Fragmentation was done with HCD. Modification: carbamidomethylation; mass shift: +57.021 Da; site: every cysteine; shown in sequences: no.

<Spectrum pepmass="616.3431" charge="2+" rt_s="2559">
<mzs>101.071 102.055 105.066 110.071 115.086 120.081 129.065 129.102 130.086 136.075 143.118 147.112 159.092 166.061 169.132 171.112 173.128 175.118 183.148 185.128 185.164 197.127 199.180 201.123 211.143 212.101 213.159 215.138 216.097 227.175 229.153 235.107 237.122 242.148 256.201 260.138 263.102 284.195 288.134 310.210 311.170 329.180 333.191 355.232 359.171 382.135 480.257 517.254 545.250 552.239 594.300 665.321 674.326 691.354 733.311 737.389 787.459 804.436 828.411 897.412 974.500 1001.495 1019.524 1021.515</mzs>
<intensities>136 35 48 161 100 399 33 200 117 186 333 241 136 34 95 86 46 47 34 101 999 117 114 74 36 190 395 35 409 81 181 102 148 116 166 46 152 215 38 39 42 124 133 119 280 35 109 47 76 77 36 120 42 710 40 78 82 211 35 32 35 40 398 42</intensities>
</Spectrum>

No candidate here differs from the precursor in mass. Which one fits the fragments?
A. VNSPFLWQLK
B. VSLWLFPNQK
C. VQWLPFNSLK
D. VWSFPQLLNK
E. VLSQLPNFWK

E = VLSQLPNFWK. Totals of matched b and y ions: 1 for A, 1 for B, 1 for C, 1 for D and 8 for E.

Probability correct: 99%
Explained peaks:
101.071	immonium Q
120.081	immonium F
129.102	y1-H2O
130.086	y1-NH3
147.112	y1
159.092	immonium W
173.128	LS-CO internal
183.148	LP-CO internal
185.164	a2
201.123	LS internal
211.143	LP internal
212.101	PN internal
213.159	b2
216.097	SQ internal
242.148	QL internal
311.170	LSQ-H2O internal
329.180	LSQ internal
333.191	y2
359.171	PNF internal
480.257	y3
545.250	PNFW internal
594.300	y4
674.326	y5-NH3
691.354	y5
804.436	y6
1019.524	y8